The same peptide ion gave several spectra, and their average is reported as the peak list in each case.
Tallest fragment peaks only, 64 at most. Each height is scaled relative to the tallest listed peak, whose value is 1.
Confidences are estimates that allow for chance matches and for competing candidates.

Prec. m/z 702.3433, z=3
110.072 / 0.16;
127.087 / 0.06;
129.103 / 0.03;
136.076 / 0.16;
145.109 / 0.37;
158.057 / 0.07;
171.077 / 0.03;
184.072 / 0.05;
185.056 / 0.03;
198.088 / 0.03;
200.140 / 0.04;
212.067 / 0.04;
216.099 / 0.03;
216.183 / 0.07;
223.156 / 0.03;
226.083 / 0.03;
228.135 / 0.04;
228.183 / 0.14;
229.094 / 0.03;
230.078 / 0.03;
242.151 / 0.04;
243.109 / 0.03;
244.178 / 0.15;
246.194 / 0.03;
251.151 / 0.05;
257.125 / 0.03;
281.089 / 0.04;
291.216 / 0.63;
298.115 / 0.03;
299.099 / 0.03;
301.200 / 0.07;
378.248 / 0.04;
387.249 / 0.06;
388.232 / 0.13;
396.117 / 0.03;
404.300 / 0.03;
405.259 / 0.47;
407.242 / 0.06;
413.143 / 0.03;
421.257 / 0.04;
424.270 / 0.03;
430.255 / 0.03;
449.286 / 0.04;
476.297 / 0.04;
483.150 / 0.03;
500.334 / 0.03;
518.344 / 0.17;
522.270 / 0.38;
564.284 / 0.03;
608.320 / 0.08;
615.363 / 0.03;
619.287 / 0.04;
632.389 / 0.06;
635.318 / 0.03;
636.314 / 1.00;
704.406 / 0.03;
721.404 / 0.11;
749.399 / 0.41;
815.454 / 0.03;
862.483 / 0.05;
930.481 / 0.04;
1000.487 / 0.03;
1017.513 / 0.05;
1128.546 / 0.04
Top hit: [iTRAQ4plex]-VYDNIIQSDS[Phospho]NNLNK[iTRAQ4plex]
Confidence: 0.75
Alternatives: [iTRAQ4plex]-VYDNIIQS[Phospho]DSNNLNK[iTRAQ4plex], probability 0.25
Identified fragments, taking the likeliest candidate: 136.076 is immonium Y | 145.109 is intact tag | 198.088 is internal-QS-H2O | 200.140 is internal-NI-CO | 216.099 is internal-QS | 216.183 is a1 | 228.135 is internal-NI | 229.094 is internal-NN | 230.078 is internal-DN | 242.151 is internal-IQ | 244.178 is b1 | 291.216 is y1 | 387.249 is y2-H2O | 388.232 is y2-NH3 | 405.259 is y2 | 407.242 is b2 | 500.334 is y3-H2O | 518.344 is y3 | 522.270 is b3 | 608.320 is a4 | 615.363 is y4-NH3 | 619.287 is b4-NH3 | 632.389 is y4 | 636.314 is b4 | 721.404 is a5 | 749.399 is b5 | 815.454 is y6-H3PO4 | 862.483 is b6 | 930.481 is y7-H3PO4 | 1017.513 is y8-H3PO4

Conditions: The sample material stems from Plasmodium falciparum. The spectra were recorded with HCD fragmentation.